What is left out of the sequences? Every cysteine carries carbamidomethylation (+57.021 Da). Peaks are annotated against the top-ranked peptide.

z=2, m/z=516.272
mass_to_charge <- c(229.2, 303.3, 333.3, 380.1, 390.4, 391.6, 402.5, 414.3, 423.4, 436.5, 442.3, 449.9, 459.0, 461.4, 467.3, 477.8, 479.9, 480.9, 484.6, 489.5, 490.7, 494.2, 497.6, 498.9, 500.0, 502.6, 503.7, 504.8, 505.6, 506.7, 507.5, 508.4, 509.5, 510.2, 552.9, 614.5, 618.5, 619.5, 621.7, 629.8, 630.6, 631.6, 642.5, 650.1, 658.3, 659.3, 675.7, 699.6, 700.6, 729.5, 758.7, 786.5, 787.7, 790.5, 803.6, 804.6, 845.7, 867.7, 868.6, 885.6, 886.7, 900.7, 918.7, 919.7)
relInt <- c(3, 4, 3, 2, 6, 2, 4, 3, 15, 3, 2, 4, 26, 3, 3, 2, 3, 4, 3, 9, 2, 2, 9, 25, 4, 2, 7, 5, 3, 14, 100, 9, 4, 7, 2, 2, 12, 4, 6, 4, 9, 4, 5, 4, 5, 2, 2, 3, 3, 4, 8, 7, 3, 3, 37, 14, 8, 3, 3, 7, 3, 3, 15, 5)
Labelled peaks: y3 333.3, y4 390.4, y5 489.5, y6 618.5, y8 803.6, y9 918.7, b2 229.2, b4 414.3, b6 642.5, b7 699.6, b9 885.6, y9-H2O 900.7, b9-H2O 867.7, b9-NH3 868.6, a6 614.5, prec-H2O^2+ 507.5, y5 isotope 490.7, y6 isotope 619.5, y8 isotope 804.6, b9 isotope 886.7, y9 isotope 919.7
Interpretation: IDGQEVGSVK
Assignment confidence: 99%
Mods: none | Monoisotopic mass: 1030.5295 Da | Bonds covered: 7 of 9 | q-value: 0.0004 | Species: Selaginella moellendorffii | Observed mass: 1030.529 Da | Stretches of unproven order: G3-Q4, S8-V9

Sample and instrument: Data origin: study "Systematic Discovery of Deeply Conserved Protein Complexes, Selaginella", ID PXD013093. This one is from Selaginella moellendorffii. Experimental condition: run type: fraction series; material: green tissue; extract: native protein extract, size exclusion chromatography; fraction: SEC fraction 33. The sample was digested using trypsin. The instrument used was Orbitrap Fusion Lumos. MS2 resolution: low (0.5 m/z tolerance).